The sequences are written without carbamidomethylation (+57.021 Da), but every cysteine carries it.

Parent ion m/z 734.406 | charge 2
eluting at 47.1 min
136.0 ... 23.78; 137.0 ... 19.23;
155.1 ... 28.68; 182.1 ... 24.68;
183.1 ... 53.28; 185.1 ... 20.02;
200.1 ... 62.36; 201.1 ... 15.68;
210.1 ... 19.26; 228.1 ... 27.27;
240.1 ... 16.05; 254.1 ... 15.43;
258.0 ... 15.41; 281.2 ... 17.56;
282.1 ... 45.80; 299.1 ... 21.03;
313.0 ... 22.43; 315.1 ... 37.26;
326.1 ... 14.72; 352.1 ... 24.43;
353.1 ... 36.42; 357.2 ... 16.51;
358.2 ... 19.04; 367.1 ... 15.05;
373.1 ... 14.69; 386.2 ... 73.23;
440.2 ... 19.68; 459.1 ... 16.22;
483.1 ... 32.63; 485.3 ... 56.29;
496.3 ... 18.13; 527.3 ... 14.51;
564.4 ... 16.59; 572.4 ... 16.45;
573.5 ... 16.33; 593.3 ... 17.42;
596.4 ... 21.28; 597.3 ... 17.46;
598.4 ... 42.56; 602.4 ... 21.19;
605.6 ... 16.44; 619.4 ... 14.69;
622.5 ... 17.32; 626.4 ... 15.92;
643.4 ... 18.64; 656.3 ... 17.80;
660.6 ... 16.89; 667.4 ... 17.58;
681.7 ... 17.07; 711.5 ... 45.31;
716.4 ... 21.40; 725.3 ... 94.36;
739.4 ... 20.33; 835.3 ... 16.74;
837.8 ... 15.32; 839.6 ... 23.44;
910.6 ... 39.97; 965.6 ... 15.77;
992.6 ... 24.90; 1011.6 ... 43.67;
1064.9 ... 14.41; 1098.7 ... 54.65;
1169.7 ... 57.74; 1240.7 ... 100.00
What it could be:
  QVAASTAQLLVACK[Label:13C(6)15N(2)], 99%
PTMs: a heavy SILAC label on K14 | Molecular formula: C56[13C]6H110N16[15N]2O20S | Monoisotopic mass: 1466.8006 Da | Matched intensity: 54% | Bonds covered: 12 of 13 | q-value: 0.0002 | Measured neutral mass: 1466.797 Da | Order not shown by the fragments: Q1-V2
Ions assigned:
y1	155.1
a2	200.1
b2-H2O	210.1
b2	228.1
b3-H2O	281.2
b3-NH3	282.1
b3	299.1
y2	315.1
y3	386.2
b5-NH3	440.2
y4	485.3
y5	598.4
y6	711.5
precursor-H2O^2	725.3
b8-H2O	739.4
y7	839.6
y8	910.6
b10-H2O	965.6
y9	1011.6
y10	1098.7
y11	1169.7
y12	1240.7

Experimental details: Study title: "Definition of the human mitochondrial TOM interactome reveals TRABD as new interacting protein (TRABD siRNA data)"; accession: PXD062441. Sample species: Homo sapiens. The sample: strain: HEK293 Flp-In T-REx; material: whole cell lysate; medium: SILAC DMEM high glucose with 10% dialyzed FBS; time: 72 h after siRNA transfection; silac mix: TRABD siRNA versus non-targeting siRNA. Digested with trypsin. Instrument: Orbitrap Ascend (fragmentation by HCD). Fragments were measured at unit resolution, so match them within 0.5 m/z.